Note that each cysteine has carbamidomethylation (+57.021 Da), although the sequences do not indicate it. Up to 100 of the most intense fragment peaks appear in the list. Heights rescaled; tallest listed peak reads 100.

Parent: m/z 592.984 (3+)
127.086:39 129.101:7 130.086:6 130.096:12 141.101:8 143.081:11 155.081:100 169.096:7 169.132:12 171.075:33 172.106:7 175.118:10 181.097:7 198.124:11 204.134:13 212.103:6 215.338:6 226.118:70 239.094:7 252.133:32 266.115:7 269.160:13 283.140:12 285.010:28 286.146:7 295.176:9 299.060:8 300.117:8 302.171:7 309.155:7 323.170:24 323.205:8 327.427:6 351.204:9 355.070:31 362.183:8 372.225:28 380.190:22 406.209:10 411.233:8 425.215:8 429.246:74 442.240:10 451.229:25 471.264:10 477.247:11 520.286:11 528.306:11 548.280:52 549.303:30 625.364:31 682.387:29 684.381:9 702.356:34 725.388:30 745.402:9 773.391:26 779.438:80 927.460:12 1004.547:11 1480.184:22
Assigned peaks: 127.086 int(GP-CO), 129.101 y1-H2O, 130.086 y1-NH3, 141.101 a2, 155.081 int(GP), 169.096 b2, 198.124 a3, 204.134 y2, 226.118 b3, 252.133 int(GPP), 283.140 int(GAPG), 295.176 a4, 309.155 int(GPPG), 323.170 b4, 351.204 int(PGPV), 372.225 y4, 380.190 int(PGAPG), 429.246 y5, 451.229 int(PGAPGA), 477.247 b6, 520.286 a7, 528.306 y6, 548.280 b7, 625.364 y7, 682.387 y8, 702.356 b9, 745.402 a10, 773.391 b10, 779.438 y9, 927.460 b12, 1004.547 y12
Suggested sequence: PAGPPGAPGAPGAPGPVGPAGK
Confidence: 0.99
Competing matches: none close
Mods: none | Calculated monoisotopic mass: 1775.9319 Da | Explained intensity: 68% | Source protein: Collagen alpha-1(I) chain (COL1A1, P02452) | Location: 1041-1062 | Organism: Homo sapiens | Precursor neutral mass: 1775.930 Da | Residues whose order the peaks leave open: P1-A2, P5-G6, P8-G9, P11-G12, P19-A20, G21-K22

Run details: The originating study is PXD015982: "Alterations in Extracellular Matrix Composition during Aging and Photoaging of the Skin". The specimen is from Homo sapiens. Recorded for this sample: material: skin, forearm (sun-exposed); extract: insoluble ECM fraction (CNBr digest). Proteins were digested with trypsin. MS used: LTQ Orbitrap Velos.